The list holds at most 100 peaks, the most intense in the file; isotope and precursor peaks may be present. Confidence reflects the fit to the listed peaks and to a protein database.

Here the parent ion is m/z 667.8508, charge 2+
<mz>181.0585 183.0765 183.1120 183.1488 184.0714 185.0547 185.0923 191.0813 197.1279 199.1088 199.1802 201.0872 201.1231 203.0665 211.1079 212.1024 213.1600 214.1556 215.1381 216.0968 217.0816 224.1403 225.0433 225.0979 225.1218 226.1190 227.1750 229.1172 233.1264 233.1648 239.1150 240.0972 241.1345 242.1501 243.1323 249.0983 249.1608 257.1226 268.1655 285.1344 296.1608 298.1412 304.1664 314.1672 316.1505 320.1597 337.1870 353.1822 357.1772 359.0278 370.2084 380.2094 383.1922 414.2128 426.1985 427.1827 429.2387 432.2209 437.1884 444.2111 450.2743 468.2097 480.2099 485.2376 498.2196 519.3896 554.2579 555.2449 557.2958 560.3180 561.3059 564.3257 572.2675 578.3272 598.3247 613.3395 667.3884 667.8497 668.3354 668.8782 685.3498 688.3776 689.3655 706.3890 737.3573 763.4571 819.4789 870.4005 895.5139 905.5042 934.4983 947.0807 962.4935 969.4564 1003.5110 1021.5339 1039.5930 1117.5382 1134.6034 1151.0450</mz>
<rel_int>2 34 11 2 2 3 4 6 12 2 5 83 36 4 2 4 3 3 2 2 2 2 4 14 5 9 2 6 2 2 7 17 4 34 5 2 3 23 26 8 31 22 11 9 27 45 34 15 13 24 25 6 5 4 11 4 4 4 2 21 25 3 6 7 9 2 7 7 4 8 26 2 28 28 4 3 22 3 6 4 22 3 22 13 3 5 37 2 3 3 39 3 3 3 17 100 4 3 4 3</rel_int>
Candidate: EAISDLQQLW[Trp->Kynurenin]K - high, 90%
Mods: oxidation to kynurenine on W10; Molecular formula: C59H95N15O20; Monoisotopic mass: 1333.6878 Da; Error: -0.5 ppm; Intensity explained: 68%; Bond coverage: 8 of 10; From protein: Signal recognition particle subunit SRP72 (SRP72, O76094); Organism: Homo sapiens; Measured neutral mass: 1333.687 Da; Residues the ladder does not order: E1-A2, W10-K11
Fragment matches: 337.1870 y2 +W[Trp->Kynurenin]K, 450.2743 y3 +L, 578.3272 y4 +Q, 706.3890 y5 +Q, 819.4789 y6 +L, 934.4983 y7 +D, 1021.5339 y8 +S, 1134.6034 y9 +I, 201.0872 b2 +EA, 314.1672 b3 +I, 320.1597 y2-NH3, 560.3180 y4-H2O, 561.3059 y4-NH3, 689.3655 y5-NH3, 1003.5110 y8-H2O, 183.0765 b2-H2O, 296.1608 b3-H2O, 383.1922 b4-H2O, 498.2196 b5-H2O, 667.8497 p++, 183.1120 internal IS-H2O, 185.0547 internal SD-H2O, 201.1231 internal IS, 203.0665 internal SD, 214.1556 internal LQ-CO, 229.1172 internal DL, 242.1501 internal LQ, 257.1226 internal QQ, 298.1412 internal ISD-H2O, 304.1664 internal LW[Trp->Kynurenin], 316.1505 internal ISD, 357.1772 internal DLQ, 370.2084 internal LQQ, 432.2209 internal QLW[Trp->Kynurenin], 444.2111 internal SDLQ, 485.2376 internal DLQQ

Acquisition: Species sampled: Homo sapiens. Protease for the digest: trypsin. Spectra from Q Exactive. Charge deconvolution was applied to those fragments whose charge was readable.